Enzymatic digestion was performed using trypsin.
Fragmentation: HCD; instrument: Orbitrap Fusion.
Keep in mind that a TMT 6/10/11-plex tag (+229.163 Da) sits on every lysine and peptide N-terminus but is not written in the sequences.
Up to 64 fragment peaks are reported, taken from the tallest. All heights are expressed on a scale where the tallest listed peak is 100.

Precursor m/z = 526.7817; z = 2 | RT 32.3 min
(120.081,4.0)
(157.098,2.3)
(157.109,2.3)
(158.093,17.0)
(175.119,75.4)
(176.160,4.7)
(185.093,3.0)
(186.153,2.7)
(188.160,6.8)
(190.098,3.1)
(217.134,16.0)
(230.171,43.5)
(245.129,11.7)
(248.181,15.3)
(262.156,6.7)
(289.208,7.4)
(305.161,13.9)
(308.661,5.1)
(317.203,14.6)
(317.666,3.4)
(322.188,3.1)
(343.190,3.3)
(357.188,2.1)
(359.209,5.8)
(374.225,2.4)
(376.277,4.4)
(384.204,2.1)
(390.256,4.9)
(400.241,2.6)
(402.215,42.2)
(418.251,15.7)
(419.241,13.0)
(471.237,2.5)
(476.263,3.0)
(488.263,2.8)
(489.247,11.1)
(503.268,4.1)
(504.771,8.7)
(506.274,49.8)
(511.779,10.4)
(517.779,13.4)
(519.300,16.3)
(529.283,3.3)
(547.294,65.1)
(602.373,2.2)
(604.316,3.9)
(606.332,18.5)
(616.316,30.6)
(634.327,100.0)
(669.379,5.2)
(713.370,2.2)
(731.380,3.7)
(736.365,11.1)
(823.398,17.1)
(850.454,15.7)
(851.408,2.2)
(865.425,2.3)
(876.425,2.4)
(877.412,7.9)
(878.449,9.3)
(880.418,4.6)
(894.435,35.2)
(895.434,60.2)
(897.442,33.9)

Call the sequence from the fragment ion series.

For the precursor at m/z 526.7817 in charge state 2+, the neutral mass is 1051.549 Da.

y ladder as read from the C-terminus, with water plus a proton (19.018) as the base:
y1 175.119: +156.101 = R
y2 322.188: +147.069 = F
y3 419.241: +97.053 = P
y4 506.274: +87.033 = S
y6 736.365: +230.091 = possibly E + T, or M + V (order not shown)
Last y ion to whole peptide (MH+): 316.19 = S with the terminal +229.16

b ladder from the N-terminus, baseline proton = 1.007:
b1 317.203: +316.196 = S with the terminal +229.16
b2 418.251: +101.048 = T
b3 547.294: +129.043 = E
b4 634.327: +87.033 = S
b5 731.380: +97.053 = P
b6 878.449: +147.069 = F
From the final b ion to the full peptide (MH+, water subtracted): 156.10 = R

Record: peptide STESPFR, matched; mass 1051.550 Da, calculated.

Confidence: 0.99
Fragment annotation:
| m/z | ion |
|---|---|
| 120.081 | imm. F |
| 157.098 | int(SP-CO) |
| 157.109 | y1-H2O |
| 158.093 | y1-NH3 |
| 175.119 | y1 |
| 185.093 | int(SP) |
| 230.171 | whole tag |
| 245.129 | y4-NH3++ |
| 289.208 | a1 |
| 305.161 | y2-NH3 |
| 317.203 | b1 |
| 322.188 | y2 |
| 390.256 | a2 |
| 400.241 | b2-H2O |
| 402.215 | y3-NH3 |
| 418.251 | b2 |
| 419.241 | y3 |
| 488.263 | y4-H2O |
| 489.247 | y4-NH3 |
| 506.274 | y4 |
| 517.779 | p-H2O++ |
| 519.300 | a3 |
| 529.283 | b3-H2O |
| 547.294 | b3 |
| 606.332 | a4 |
| 616.316 | b4-H2O |
| 634.327 | b4 |
| 713.370 | b5-H2O |
| 731.380 | b5 |
| 736.365 | y6 |
| 850.454 | a6 |
| 878.449 | b6 |